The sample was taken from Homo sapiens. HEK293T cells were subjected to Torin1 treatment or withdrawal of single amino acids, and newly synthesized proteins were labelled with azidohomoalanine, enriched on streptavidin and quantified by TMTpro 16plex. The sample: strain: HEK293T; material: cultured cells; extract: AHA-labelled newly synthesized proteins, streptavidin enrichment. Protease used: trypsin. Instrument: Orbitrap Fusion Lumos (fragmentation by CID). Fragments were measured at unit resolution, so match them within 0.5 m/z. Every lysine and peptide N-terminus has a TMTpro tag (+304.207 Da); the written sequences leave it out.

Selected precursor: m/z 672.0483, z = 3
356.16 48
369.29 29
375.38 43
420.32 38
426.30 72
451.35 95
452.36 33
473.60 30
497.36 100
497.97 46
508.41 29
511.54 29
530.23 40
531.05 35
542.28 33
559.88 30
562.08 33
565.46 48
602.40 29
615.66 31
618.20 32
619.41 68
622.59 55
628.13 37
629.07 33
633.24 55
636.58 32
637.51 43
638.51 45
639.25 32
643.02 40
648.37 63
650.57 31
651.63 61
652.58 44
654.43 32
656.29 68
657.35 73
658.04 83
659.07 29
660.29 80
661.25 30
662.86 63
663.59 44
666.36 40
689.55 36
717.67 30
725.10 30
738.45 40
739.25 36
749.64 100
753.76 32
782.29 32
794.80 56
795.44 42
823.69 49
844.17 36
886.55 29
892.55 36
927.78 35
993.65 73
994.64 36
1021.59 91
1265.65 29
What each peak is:
- 749.64: y7
- 497.36: y9++
- 1021.59: b6
- 993.65: y9
- 426.30: y4
- 823.69: b12++
- 565.46: b2
- 638.51: a3
- 375.38: y7++
- 738.45: b10++
- 994.64: y9 iso1
- 892.55: b5
- 562.08: y10++
- 782.29: y14++
- 559.88: b7++
- 511.54: b6++
- 369.29: y3
- 1265.65: b8
Candidate: FLTPEEPFPLLGPPR
Match confidence: confident
Precursor error: -1.4 ppm
Backbone bonds with an ion: 9 of 14
Protein match: Protein FAM199X (FAM199X, Q6PEV8)
Protein positions: 14-28
Organism: Homo sapiens
Observed mass: 2013.123 Da